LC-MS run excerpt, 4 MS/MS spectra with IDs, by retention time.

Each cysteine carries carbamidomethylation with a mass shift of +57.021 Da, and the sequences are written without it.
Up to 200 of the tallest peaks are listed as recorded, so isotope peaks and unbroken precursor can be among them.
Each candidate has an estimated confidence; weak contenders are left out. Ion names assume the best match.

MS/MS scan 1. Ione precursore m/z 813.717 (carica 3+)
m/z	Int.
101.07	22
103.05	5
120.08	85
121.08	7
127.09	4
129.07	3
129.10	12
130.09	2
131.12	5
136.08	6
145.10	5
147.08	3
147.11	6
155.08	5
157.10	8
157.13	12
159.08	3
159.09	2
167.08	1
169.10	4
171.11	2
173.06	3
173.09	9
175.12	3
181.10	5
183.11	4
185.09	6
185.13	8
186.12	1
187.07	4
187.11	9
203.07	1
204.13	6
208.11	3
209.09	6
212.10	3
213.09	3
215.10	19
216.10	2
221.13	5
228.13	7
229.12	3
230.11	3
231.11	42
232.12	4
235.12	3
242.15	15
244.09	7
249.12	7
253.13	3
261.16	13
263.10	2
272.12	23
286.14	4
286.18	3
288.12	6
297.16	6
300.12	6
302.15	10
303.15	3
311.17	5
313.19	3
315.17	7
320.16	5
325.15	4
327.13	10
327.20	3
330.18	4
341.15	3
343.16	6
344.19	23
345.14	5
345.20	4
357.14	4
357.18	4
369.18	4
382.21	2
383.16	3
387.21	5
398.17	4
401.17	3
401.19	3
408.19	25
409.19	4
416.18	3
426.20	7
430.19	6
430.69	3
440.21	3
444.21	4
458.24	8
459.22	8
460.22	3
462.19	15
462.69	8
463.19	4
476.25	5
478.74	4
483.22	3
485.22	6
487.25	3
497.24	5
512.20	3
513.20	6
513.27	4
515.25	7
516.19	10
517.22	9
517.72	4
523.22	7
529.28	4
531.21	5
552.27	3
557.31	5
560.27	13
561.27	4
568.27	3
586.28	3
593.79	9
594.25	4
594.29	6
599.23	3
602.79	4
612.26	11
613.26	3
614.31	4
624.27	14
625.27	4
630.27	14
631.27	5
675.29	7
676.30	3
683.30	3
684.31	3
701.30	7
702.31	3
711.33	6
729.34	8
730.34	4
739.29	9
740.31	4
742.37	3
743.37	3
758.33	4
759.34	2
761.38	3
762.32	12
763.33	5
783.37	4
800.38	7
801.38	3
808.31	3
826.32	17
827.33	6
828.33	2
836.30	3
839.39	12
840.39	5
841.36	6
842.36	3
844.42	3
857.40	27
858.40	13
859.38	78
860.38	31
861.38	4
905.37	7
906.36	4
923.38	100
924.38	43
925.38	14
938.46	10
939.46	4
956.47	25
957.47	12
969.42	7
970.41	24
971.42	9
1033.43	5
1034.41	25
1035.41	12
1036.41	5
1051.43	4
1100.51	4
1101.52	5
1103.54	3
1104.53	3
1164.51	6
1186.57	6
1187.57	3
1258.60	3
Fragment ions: 147.11 = y1 +K; 204.13 = y2 +G; 261.16 = y3 +G; 408.19 = y4 +M(ox); 523.22 = y5 +D; 624.27 = y6 +T; 739.29 = y7 +D; 826.32 = y8 +S; 923.38 = y9 +P; 462.19 = y9^2; 1051.43 = y10 +Q; 1164.51 = y11 +I; 215.10 = b2 +VD; 272.12 = b3 +G; 343.16 = b4 +A; 444.21 = b5 +T; 630.27 = b7 +GE; 729.34 = b8 +V; 800.38 = b9 +A; 857.40 = b10 +G; 956.47 = b11 +V; 1103.54 = b12 +F; 129.10 = y1-H2O; 130.09 = y1-NH3; 186.12 = y2-H2O; 344.19 = y4-CH4SO; 459.22 = y5-CH4SO; 560.27 = y6-CH4SO; 675.29 = y7-CH4SO; 762.32 = y8-CH4SO; 808.31 = y8-H2O; 859.38 = y9-CH4SO; 905.37 = y9-H2O; 430.19 = y9-CH4SO^2; 1033.43 = y10-H2O; 1034.41 = y10-NH3; 517.22 = y10-H2O^2; 1100.51 = y11-CH4SO; 325.15 = b4-H2O; 426.20 = b5-H2O; 483.22 = b6-H2O; 612.26 = b7-H2O; 711.33 = b8-H2O; 839.39 = b10-H2O; 938.46 = b11-H2O; 1186.57 = b13-H2O; 187.11 = a2; 315.17 = a4; 129.07 = internal GA; 145.10 = internal AT-CO; 155.08 = internal AT-H2O; 157.10 = internal GV; 157.13 = internal AI-CO; 159.08 = internal TG; 167.08 = internal PS-H2O; 171.11 = internal VA; 173.06 = internal DG; 173.09 = internal AT; 185.09 = internal PS; 185.13 = internal AI; 187.07 = internal GE; 203.07 = internal SD; 212.10 = internal GAT-H2O; 221.13 = internal FT-CO; 228.13 = internal VAG; 229.12 = internal EV; 230.11 = internal GAT; 231.11 = internal FT-H2O; 242.15 = internal IQ; 244.09 = internal DGA; 249.12 = internal FT; 286.14 = internal GEV; 286.18 = internal TAI; 288.12 = internal TGE; 300.12 = internal PSD; 302.15 = internal FTA-H2O; 313.19 = internal AIQ; 320.16 = internal FTA; 327.20 = internal VAGV; 345.14 = internal DGAT; 357.18 = internal GEVA; 401.17 = internal PSDT; 516.19 = internal PSDTD; 101.07 = Q immonium; 120.08 = F immonium; 121.08 = F immonium isotope; 232.12 = internal FT-H2O isotope; 303.15 = internal FTA-H2O isotope; 345.20 = y4-CH4SO isotope; 409.19 = y4 isotope; 430.69 = y9-CH4SO^2 isotope; 460.22 = y5-CH4SO isotope; 462.69 = y9^2 isotope; 463.19 = y9^2 2nd isotope; 517.72 = y10-H2O^2 isotope; 561.27 = y6-CH4SO isotope; 613.26 = b7-H2O isotope; 625.27 = y6 isotope; 631.27 = b7 isotope; 676.30 = y7-CH4SO isotope; 730.34 = b8 isotope; 763.33 = y8-CH4SO isotope; 801.38 = b9 isotope; 827.33 = y8 isotope; 828.33 = y8 2nd isotope; 840.39 = b10-H2O isotope; 858.40 = b10 isotope; 860.38 = y9-CH4SO isotope; 861.38 = y9-CH4SO 2nd isotope; 906.36 = y9-H2O isotope; 924.38 = y9 isotope; 925.38 = y9 2nd isotope; 939.46 = b11-H2O isotope; 957.47 = b11 isotope; 1035.41 = y10-NH3 isotope; 1036.41 = y10-NH3 2nd isotope; 1101.52 = y11-CH4SO isotope; 1104.53 = b12 isotope; 1187.57 = b13-H2O isotope
Assignment: VDGATGEVAGVFTAIQPSDTDM(ox)GGK, 0.99
Modifications: oxidation on M22 | Formula: C102H163N27O40S | From protein: Photosystem II extrinsic protein O (psbO, P11472) | Protein positions: 233-257 | Taxon: Synechococcus elongatus | Residues the ladder does not order: V1-D2, G6-E7, T13-A14

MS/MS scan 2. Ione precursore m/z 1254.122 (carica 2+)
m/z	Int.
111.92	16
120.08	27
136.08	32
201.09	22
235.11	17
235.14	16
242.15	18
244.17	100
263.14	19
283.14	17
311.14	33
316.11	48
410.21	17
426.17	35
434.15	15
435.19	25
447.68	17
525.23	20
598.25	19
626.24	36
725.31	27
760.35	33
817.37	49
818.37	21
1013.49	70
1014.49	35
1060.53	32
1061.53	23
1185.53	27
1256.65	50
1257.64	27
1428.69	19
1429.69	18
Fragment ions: 244.17 = y2 +PK; 1060.53 = y10; 1256.65 = y12 +PV; 201.09 = b2 +AE; 316.11 = b3 +D; 626.24 = b5 +FY; 725.31 = b6 +V; 598.25 = a5; 235.14 = internal YV-CO; 242.15 = internal LQ; 263.14 = internal YV; 283.14 = internal FY-CO; 311.14 = internal FY; 410.21 = internal FYV; 426.17 = internal DFY; 435.19 = internal ETGF; 525.23 = internal DFYV; 120.08 = F immonium; 136.08 = Y immonium; 1061.53 = y10 isotope
Assignment: AEDFYVLQIGDPVGPETGFIDPK, 0.90
Modifications: none | Formula: C116H171N25O37 | Residues the ladder does not order: A1-E2, F4-Y5, L7-D11, P12-V13, G14-D21, P22-K23

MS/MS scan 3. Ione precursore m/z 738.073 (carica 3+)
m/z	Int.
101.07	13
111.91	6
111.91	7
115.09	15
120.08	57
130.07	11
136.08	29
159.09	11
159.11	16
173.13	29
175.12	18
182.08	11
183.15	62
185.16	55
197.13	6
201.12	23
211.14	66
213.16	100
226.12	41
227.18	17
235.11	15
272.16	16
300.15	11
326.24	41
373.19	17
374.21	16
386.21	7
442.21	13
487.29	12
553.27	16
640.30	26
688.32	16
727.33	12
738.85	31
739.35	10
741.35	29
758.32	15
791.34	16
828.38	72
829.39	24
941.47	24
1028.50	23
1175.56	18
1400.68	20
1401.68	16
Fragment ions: 175.12 = y1 +R; 553.27 = y5; 640.30 = y6 +S; 741.35 = y7 +T; 828.38 = y8 +S; 941.47 = y9 +I; 1028.50 = y10 +S; 1175.56 = y11 +F; 1400.68 = y13 +PQ; 213.16 = b2 +LV; 326.24 = b3 +I; 185.16 = a2; 173.13 = internal SI-CO; 183.15 = internal LP-CO; 201.12 = internal SI; 211.14 = internal LP; 226.12 = internal PQ; 227.18 = internal IL; 235.11 = internal FS; 373.19 = internal PQF; 374.21 = internal PLY; 487.29 = internal LPLY; 101.07 = Q immonium; 120.08 = F immonium; 136.08 = Y immonium; 829.39 = y8 isotope; 1401.68 = y13 isotope
Assignment: LVILPLYPQFSISTSGSSFR, 0.99
Modifications: none | Formula: C104H162N24O29 | From protein: Ferrochelatase (hemH, Q31S00) | Protein positions: 120-139 | Taxon: Synechococcus elongatus | Residues the ladder does not order: L1-V2, L4-Y7, P8-Q9, G16-F19

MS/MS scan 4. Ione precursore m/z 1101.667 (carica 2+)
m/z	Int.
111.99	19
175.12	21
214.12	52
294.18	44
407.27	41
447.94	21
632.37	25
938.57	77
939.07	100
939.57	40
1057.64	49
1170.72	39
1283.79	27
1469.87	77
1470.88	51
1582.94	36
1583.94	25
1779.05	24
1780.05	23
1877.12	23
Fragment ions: 175.12 = y1 +R; 632.37 = y6; 1057.64 = y11; 1170.72 = y12 +L; 1283.79 = y13 +L; 1469.87 = y15 +GE; 1582.94 = y16 +L; 1779.05 = y18 +PV; 938.57 = y19^2 +P; 214.12 = b2 +VN; 294.18 = internal PPV; 407.27 = internal LPPV; 939.07 = y19^2 isotope; 939.57 = y19^2 2nd isotope; 1470.88 = y15 isotope; 1583.94 = y16 isotope; 1780.05 = y18 isotope
Assignment: VNLPPVLGELLGGVLVGTSVLR, 0.90
Modifications: none | Formula: C101H176N26O28 | Residues the ladder does not order: V1-N2, P5-V6, G8-E9, G12-V16, G17-L21

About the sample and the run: Taxonomy: Synechococcus elongatus PCC 7942 = FACHB-805. The study examines how thylakoid membranes and photosynthetic complexes are formed in the cyanobacterium Synechococcus elongatus PCC 7942. Thylakoid biogenesis was modulated by light: cultures were grown 14 days under growth light or high light, then the high-light culture was moved to low light for 5 days. Thylakoid membrane proteomes were compared across these stages by label-free quantification. Sample details: strain: PCC 7942; material: isolated thylakoid membranes; genotype: wild type; medium: BG11; treatment: growth light (40 µmol photons m-2 s-1); time: 14 days. Protease: trypsin. The instrument in this experiment was Q Exactive.